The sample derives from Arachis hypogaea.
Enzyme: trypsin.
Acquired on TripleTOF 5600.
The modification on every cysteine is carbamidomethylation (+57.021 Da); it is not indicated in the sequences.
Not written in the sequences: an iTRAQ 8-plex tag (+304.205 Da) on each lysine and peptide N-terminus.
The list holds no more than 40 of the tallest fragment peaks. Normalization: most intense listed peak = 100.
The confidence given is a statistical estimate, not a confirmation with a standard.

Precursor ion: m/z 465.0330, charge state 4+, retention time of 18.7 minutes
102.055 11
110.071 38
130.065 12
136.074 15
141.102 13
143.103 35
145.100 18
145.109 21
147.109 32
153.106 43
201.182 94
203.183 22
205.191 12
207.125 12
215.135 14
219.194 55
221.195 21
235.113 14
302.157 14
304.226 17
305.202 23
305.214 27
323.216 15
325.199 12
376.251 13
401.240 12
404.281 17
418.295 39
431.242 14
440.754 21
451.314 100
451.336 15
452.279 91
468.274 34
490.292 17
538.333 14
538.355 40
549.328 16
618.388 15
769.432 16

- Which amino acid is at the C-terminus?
  Lysine (K).

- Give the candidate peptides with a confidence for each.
  FPPPHVIQVSK (very strong)

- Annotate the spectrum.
  H immonium = 110.071 | tag ion = 305.214 | internal PPHV = 431.242 | b5(2+) = 440.754 | y1 = 451.314 | b1 = 452.279 | b6(2+) = 490.292 | y2 = 538.355 | b2 = 549.328 | a3 = 618.388

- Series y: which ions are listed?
  y1 and y2.

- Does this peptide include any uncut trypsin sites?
  No.

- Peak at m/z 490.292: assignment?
  The ion b6(2+) accounts for m/z 490.292: the first 6 residues (FPPPHV), charge 2+.